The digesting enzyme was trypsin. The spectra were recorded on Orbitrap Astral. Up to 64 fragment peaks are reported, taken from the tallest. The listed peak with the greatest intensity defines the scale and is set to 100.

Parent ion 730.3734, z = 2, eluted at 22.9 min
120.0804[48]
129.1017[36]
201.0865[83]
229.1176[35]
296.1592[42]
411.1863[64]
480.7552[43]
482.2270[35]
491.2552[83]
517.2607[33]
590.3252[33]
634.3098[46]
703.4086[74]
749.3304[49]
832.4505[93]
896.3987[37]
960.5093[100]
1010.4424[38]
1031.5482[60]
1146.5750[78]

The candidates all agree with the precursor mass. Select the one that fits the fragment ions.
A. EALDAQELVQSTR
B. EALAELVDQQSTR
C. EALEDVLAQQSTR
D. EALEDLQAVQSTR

The answer is EALDAQELVQSTR, option A.

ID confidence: almost certain
Annotated peaks: 491.2552 [y4], 590.3252 [y5], 703.4086 [y6], 832.4505 [y7], 960.5093 [y8], 480.7552 [y8^2], 1031.5482 [y9], 1146.5750 [y10], 201.0865 [b2], 296.1592 [b3-18], 411.1863 [b4-18], 482.2270 [b5-18], 229.1176 [internal LD]